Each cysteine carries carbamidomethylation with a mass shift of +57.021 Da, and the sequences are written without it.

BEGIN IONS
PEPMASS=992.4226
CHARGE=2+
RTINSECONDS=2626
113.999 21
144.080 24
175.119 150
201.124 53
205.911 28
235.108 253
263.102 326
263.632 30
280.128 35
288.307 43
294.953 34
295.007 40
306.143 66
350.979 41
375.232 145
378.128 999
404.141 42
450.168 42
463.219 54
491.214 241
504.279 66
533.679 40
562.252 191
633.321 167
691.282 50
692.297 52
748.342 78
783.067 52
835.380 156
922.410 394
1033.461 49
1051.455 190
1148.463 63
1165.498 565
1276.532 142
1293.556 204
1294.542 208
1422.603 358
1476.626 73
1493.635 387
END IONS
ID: DFDIAEQNESSDEESLR - confident, 99%
Modified residues: none; Elemental formula: C80H122N22O37; Monoisotopic mass: 1982.8341 Da; Explained intensity: 84%; Source protein: DnaJ homolog subfamily C member 1 (DNAJC1, Q96KC8); Position in protein: 470-486
Peak identities: {"378.13": "b3", "1165.50": "y10", "922.41": "y8", "1493.64": "y13", "1422.60": "y12", "263.10": "b2", "235.11": "a2", "491.21": "b4", "1293.56": "y11", "562.25": "b5", "1051.46": "y9", "633.32": "y5", "835.38": "y7", "175.12": "y1", "375.23": "y3", "1276.53": "y11-NH3", "748.34": "y6", "504.28": "y4", "1148.46": "y10-NH3", "463.22": "a4", "201.12": "SL internal"}

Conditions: The sample under study is from Homo sapiens. Protease for the digest: trypsin. Fragmentation mode: HCD.